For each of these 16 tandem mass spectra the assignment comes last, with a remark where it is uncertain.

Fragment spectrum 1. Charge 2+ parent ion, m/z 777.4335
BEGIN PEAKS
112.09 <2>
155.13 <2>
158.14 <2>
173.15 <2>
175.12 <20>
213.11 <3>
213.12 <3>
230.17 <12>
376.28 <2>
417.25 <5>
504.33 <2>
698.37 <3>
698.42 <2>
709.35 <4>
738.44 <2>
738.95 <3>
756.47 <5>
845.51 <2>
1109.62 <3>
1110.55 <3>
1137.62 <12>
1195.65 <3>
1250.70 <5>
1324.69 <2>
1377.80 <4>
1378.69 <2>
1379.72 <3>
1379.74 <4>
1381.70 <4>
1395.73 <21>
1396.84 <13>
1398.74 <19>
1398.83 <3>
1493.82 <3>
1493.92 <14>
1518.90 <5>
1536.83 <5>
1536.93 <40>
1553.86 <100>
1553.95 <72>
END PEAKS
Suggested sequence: [+229.1629]-EK[+229.1629]EYEIER (probable)
Molecular formula: C63[13C]8H114N14[15N]2O22 | Explained intensity: 41% | Protein match: Desmoplakin (DSP, P15924) | Position in protein: 1166-1173 | Organism: Homo sapiens
Fragment matches: 112.09 immonium R-NH3 | 175.12 y1 | 230.17 intact tag | 417.25 y3 | 709.35 y5 | 845.51 b3 | 1109.62 a5 | 1137.62 b5 | 1195.65 y7 | 1250.70 b6 | 1379.74 b7 | 1553.86 prec

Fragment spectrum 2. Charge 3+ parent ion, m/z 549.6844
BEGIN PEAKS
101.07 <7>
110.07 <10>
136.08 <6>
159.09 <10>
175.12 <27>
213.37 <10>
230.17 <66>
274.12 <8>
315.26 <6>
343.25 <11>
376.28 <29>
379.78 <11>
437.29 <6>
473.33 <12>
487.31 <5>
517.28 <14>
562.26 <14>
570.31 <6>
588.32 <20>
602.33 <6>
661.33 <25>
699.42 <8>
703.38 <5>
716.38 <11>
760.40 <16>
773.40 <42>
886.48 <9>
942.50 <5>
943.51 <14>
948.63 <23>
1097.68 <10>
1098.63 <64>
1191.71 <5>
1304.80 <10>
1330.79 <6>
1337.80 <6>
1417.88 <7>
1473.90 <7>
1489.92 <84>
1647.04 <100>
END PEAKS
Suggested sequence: [+229.1629]-LLQDSQK[+229.1629]K[+229.1629] (probable)
Molecular formula: C65[13C]12H134N15[15N]3O20 | Explained intensity: 36% | Protein match: Unconventional myosin-XVIIIa (MYO18A, Q92614) | Position in protein: 961-968 | Organism: Homo sapiens
Fragment matches: 101.07 immonium Q | 230.17 intact tag | 315.26 a1 | 343.25 b1 | 376.28 y1 | 699.42 b4 | 948.63 y4 | 1191.71 y6 | 1304.80 y7 | 1647.04 prec

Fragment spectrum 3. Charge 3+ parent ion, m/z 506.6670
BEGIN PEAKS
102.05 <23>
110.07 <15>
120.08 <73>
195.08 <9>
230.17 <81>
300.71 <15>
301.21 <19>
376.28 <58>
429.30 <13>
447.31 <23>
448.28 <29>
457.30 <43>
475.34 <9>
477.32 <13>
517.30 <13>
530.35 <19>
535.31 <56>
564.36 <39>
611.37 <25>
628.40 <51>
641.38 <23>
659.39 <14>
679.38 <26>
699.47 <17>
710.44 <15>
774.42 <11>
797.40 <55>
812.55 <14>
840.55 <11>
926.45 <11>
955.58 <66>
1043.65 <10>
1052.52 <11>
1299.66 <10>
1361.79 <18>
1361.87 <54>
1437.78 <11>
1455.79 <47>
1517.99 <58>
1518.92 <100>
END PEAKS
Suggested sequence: [+229.1629]-VEIK[+229.1629]DVK[+229.1629] (uncertain)
Fragment matches: 102.05 immonium E | 230.17 intact tag | 376.28 y1 | 475.34 y2 | 1043.65 b5 | 1517.99 prec

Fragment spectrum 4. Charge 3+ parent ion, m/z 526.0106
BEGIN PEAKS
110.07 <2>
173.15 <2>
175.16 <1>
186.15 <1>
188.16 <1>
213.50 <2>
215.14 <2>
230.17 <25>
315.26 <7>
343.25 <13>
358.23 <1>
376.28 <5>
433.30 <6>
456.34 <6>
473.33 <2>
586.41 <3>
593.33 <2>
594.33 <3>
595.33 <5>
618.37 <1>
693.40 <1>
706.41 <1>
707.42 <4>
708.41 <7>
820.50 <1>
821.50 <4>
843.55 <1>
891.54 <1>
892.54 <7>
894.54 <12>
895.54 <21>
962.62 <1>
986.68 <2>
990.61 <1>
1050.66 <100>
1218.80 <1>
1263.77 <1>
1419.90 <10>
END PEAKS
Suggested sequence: [+229.1629]-QGAK[+229.1629]FPIK[+229.1629] (probable)
Molecular formula: C66[13C]12H129N14[15N]3O16 | Explained intensity: 14%
Fragment matches: 230.17 intact tag | 358.23 b1 | 376.28 y1 | 586.41 y3 | 843.55 b4 | 962.62 a5 | 990.61 b5 | 1218.80 y7

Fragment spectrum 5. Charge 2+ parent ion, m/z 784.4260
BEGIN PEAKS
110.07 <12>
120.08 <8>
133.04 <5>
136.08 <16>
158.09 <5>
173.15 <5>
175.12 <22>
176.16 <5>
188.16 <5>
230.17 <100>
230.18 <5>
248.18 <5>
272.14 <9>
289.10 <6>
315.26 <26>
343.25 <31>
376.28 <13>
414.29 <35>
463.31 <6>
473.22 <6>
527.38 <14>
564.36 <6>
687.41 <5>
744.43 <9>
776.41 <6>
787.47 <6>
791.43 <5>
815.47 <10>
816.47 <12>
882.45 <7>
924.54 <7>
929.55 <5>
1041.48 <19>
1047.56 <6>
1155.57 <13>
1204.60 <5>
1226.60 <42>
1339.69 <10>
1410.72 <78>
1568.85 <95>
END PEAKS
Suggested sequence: [+229.1629]-IAIC[+57.0215]GAISTYNR (secure)
Molecular formula: C65[13C]4H115N18[15N]O20S | Explained intensity: 46% | Protein match: Prostaglandin reductase 1 (PTGR1, Q14914) | Position in protein: 236-247 | Organism: Homo sapiens
Fragment matches: 133.04 immonium C(cam) | 136.08 immonium Y | 158.09 y1-NH3 | 175.12 y1 | 230.17 intact tag | 272.14 y2-NH3 | 289.10 internal C[+57.0215]GA | 315.26 a1 | 343.25 b1 | 414.29 b2 | 527.38 b3 | 687.41 b4 | 744.43 b5 | 787.47 a6 | 815.47 b6 | 1041.48 y9

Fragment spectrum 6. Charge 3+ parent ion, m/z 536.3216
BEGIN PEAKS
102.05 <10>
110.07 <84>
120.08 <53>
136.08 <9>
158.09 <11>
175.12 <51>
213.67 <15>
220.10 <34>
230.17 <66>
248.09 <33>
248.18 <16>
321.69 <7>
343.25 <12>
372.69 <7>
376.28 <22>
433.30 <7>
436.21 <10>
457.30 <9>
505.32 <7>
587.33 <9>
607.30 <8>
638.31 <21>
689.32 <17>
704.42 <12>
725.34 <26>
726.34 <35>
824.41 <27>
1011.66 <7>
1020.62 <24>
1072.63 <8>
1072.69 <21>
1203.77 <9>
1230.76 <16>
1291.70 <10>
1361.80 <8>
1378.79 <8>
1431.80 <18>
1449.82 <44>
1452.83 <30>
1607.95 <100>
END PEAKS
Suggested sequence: [+229.1629]-TFQGK[+229.1629]PIMAR (probable)
Molecular formula: C67[13C]8H125N17[15N]2O17S | Explained intensity: 26% | Protein match: La-related protein 4 (LARP4, Q71RC2) | Position in protein: 261-270 | Organism: Homo sapiens
Fragment matches: 120.08 immonium F | 158.09 y1-NH3 | 175.12 y1 | 230.17 intact tag | 587.33 y5 | 1020.62 b5 | 1230.76 b7 | 1361.80 b8

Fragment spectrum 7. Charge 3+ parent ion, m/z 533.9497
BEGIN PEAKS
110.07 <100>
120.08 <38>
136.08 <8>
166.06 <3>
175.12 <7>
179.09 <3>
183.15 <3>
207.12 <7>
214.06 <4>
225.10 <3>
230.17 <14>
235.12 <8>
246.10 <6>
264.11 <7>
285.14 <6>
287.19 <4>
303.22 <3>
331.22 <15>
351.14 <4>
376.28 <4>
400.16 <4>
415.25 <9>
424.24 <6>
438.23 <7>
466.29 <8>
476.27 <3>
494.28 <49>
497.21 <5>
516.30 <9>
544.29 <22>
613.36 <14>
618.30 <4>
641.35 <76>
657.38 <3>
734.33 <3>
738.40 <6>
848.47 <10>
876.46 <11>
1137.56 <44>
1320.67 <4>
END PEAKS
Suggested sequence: [+229.1629]-GQELPLDEQWR (probable)
Molecular formula: C68[13C]4H111N18[15N]O22 | Explained intensity: 13% | Protein match: Potassium-transporting ATPase alpha chain 1 (ATP4A, P20648) | Position in protein: 536-546 | Organism: Homo sapiens
Fragment matches: 175.12 y1 | 230.17 intact tag | 287.19 b1 | 415.25 b2 | 516.30 a3 | 544.29 b3 | 618.30 y4 | 657.38 b4

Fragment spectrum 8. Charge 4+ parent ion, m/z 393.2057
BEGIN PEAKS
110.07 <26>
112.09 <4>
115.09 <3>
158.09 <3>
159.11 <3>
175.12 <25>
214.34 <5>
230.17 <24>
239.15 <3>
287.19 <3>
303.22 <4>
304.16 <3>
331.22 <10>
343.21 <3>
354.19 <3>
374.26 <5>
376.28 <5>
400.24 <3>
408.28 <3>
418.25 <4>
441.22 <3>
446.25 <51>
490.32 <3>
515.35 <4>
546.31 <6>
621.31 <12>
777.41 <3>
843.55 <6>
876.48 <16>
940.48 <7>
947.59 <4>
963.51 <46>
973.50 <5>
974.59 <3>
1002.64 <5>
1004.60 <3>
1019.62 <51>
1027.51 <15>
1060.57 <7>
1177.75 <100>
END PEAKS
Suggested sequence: [+229.1629]-TDPSVRPM[+15.9949]HER (secure)
Molecular formula: C62[13C]4H109N20[15N]O21S | Explained intensity: 54% | Protein match: OCIA domain-containing protein 1 (OCIAD1, Q9NX40) | Position in protein: 218-228 | Organism: Homo sapiens
Fragment matches: 110.07 immonium H | 112.09 immonium R-NH3 | 158.09 y1-NH3 | 175.12 y1 | 230.17 intact tag | 303.22 a1 | 304.16 y2 | 331.22 b1 | 343.21 internal SVR | 418.25 a2 | 441.22 y3 | 446.25 b2 | 621.31 y5-CH4SO | 777.41 y6-CH4SO | 876.48 y7-CH4SO | 940.48 y7 | 963.51 y8-CH4SO | 1027.51 y8 | 1060.57 y9-CH4SO

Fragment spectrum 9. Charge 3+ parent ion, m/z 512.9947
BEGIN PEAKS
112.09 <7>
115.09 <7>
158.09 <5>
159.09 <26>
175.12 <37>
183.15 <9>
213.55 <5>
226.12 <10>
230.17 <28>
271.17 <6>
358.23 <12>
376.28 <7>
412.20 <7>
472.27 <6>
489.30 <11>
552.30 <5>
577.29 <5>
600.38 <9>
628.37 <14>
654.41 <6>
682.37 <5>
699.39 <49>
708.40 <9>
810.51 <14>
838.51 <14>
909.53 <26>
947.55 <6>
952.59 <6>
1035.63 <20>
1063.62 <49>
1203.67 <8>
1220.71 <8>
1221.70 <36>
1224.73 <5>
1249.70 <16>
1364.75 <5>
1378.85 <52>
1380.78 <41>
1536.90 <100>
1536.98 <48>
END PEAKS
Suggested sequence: [+229.1629]-NFLK[+229.1629]EAK[+229.1629] (uncertain)
Fragment matches: 230.17 intact tag | 376.28 y1 | 1536.98 prec

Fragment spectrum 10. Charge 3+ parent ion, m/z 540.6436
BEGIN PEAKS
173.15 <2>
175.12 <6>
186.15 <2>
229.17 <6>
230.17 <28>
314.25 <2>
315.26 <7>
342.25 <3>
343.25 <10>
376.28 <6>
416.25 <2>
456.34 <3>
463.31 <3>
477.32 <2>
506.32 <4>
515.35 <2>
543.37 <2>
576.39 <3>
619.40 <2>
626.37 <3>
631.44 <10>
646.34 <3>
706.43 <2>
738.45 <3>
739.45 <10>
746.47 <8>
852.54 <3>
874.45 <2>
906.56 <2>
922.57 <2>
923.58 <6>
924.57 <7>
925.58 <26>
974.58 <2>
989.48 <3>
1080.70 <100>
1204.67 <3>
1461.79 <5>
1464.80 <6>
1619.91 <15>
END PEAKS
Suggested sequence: [+229.1629]-WTELDDVK[+229.1629]R (probable)
Molecular formula: C67[13C]8H120N16[15N]2O21 | Explained intensity: 27% | Protein match: Collagen alpha-1(XVII) chain (COL17A1, Q9UMD9) | Position in protein: 155-163 | Organism: Homo sapiens
Fragment matches: 175.12 y1 | 230.17 intact tag | 416.25 b1 | 515.35 y2-NH3 | 631.44 y3 | 646.34 b3 | 746.47 y4 | 874.45 b5 | 974.58 y6 | 989.48 b6 | 1204.67 y8 | 1619.91 prec

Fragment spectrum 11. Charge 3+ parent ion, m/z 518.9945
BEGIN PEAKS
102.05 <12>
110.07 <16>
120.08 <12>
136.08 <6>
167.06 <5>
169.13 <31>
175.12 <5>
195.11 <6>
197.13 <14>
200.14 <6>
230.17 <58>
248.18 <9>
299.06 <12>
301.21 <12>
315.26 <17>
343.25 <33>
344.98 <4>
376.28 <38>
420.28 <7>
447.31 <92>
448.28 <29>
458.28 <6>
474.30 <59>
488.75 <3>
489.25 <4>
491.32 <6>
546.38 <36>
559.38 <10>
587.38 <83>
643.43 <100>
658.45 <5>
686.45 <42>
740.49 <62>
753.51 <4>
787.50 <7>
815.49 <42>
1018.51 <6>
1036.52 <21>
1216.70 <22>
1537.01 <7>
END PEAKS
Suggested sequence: [+229.1629]-IMLVEPPVAK[+229.1629] (secure)
Molecular formula: C67[13C]8H129N13[15N]2O17S | Explained intensity: 79% | Protein match: Protein SON (SON, P18583) | Position in protein: 289-298 | Organism: Homo sapiens
Fragment matches: 102.05 immonium E | 169.13 internal PV-CO | 195.11 internal PP | 197.13 internal PV | 230.17 intact tag | 315.26 a1 | 343.25 b1 | 376.28 y1 | 447.31 y2 | 474.30 b2 | 546.38 y3 | 559.38 a3 | 587.38 b3 | 643.43 y4 | 658.45 a4 | 686.45 b4 | 740.49 y5 | 787.50 a5 | 815.49 b5

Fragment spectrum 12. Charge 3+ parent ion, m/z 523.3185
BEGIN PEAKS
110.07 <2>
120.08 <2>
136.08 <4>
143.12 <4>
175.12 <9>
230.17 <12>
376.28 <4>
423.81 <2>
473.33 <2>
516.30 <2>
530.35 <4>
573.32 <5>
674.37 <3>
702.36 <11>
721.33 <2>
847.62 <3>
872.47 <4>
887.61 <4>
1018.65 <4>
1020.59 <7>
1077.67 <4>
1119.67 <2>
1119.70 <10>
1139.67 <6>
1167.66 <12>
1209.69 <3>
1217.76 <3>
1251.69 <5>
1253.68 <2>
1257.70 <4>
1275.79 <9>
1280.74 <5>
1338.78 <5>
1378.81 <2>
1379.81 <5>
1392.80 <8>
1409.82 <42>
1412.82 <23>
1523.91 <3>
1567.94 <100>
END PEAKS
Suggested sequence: [+229.1629]-AK[+229.1629]TC[+57.0215]TFILR (probable)
Molecular formula: C65[13C]8H124N16[15N]2O17S | Explained intensity: 45% | Protein match: T-complex protein 1 subunit eta (CCT7, Q99832) | Position in protein: 367-375 | Organism: Homo sapiens
Fragment matches: 120.08 immonium F | 175.12 y1 | 230.17 intact tag | 1020.59 b5 | 1139.67 a6 | 1167.66 b6 | 1280.74 b7 | 1567.94 prec

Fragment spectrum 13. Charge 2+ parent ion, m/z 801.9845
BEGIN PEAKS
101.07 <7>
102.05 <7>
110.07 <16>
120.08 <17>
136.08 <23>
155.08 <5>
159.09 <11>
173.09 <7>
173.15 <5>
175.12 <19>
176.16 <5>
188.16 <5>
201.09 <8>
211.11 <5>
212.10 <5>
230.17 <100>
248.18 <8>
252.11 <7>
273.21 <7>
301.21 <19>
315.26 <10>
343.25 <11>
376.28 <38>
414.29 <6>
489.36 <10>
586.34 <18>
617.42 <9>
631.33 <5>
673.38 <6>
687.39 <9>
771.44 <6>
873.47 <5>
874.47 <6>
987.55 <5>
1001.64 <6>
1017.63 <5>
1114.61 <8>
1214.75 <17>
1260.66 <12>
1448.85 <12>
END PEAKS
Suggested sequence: [+229.1629]-ALGDTWLQIK[+229.1629] (secure)
Molecular formula: C69[13C]8H125N15[15N]2O19 | Explained intensity: 52% | Protein match: Transcription cofactor vestigial-like protein 4 (VGLL4, Q14135) | Position in protein: 244-253 | Organism: Homo sapiens
Fragment matches: 101.07 immonium Q | 159.09 immonium W | 230.17 intact tag | 273.21 a1 | 301.21 b1 | 376.28 y1 | 414.29 b2 | 489.36 y2 | 586.34 b4 | 617.42 y3 | 687.39 b5 | 873.47 b6 | 1017.63 y6 | 1114.61 b8

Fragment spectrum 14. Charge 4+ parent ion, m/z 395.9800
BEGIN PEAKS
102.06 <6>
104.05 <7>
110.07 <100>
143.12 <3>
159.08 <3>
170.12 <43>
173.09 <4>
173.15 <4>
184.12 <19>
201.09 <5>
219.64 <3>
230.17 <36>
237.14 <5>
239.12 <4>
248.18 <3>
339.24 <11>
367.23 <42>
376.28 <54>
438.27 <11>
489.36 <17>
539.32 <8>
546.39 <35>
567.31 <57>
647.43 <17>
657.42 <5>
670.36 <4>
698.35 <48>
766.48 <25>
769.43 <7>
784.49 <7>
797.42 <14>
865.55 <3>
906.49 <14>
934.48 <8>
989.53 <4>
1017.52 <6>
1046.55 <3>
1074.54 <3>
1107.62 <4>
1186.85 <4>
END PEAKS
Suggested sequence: [+229.1629]-HAEMVHTGLK[+229.1629] (secure)
Molecular formula: C64[13C]8H119N17[15N]2O18S | Explained intensity: 89% | Protein match: Adenylyl cyclase-associated protein 1 (CAP1, Q01518) | Position in protein: 72-81 | Organism: Homo sapiens
Fragment matches: 102.06 immonium E | 104.05 immonium M | 110.07 immonium H | 159.08 internal TG | 173.09 internal AE-CO | 184.12 b1++ | 201.09 internal AE | 219.64 b2++ | 230.17 intact tag | 237.14 internal VH | 239.12 internal HT | 339.24 a1 | 367.23 b1 | 376.28 y1 | 438.27 b2 | 489.36 y2 | 539.32 a3 | 546.39 y3 | 567.31 b3 | 647.43 y4 | 670.36 a4 | 698.35 b4 | 766.48 y5-H2O | 769.43 a5 | 784.49 y5 | 797.42 b5 | 865.55 y6-H2O | 906.49 a6 | 934.48 b6 | 1017.52 b7-H2O | 1074.54 b8-H2O

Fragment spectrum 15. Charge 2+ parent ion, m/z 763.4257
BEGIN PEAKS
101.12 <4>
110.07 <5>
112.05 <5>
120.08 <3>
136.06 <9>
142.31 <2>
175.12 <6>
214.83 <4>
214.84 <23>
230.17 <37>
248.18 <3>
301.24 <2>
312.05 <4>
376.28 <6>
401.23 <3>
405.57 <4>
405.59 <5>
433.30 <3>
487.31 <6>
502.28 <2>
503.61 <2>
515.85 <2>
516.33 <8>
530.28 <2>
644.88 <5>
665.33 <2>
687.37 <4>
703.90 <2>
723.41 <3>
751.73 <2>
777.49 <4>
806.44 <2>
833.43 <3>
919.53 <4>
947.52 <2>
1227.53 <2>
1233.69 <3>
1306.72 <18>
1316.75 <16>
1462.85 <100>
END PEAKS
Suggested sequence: [+229.1629]-GNEGVFIM[+15.9949]GK[+229.1629] (probable)
Molecular formula: C62[13C]8H114N14[15N]2O19S | Explained intensity: 21% | Protein match: Beta-sarcoglycan (SGCB, Q16585) | Position in protein: 228-237 | Organism: Homo sapiens
Fragment matches: 120.08 immonium F | 230.17 intact tag | 376.28 y1 | 401.23 b2 | 433.30 y2 | 502.28 a3 | 516.33 y3-CH4SO | 530.28 b3 | 833.43 b6

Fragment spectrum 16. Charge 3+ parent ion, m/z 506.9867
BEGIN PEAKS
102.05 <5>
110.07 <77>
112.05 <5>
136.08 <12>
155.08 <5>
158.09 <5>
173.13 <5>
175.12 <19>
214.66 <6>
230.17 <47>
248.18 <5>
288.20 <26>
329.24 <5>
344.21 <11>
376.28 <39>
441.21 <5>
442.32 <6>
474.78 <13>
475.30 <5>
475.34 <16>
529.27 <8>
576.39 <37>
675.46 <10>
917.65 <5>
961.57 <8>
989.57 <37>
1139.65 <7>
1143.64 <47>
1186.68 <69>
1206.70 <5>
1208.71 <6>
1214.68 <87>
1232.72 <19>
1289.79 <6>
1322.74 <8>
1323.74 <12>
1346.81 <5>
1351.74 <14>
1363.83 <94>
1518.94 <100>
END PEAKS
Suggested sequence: [+229.1629]-NEEALK[+229.1629]K[+229.1629] (favoured) / [+229.1629]-VNTRK[+229.1629]SSLR (outside chance)
Fragment matches for the leading candidate: 102.05 immonium E | 230.17 intact tag | 344.21 b1 | 376.28 y1 | 917.65 y4 | 1518.94 prec

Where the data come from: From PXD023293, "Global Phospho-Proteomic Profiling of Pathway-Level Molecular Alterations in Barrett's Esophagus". Species of origin: Homo sapiens. The digestion used trypsin. Instrument: Q Exactive HF-X. Fragment peaks have been charge-reduced to 1+ wherever their charge could be determined.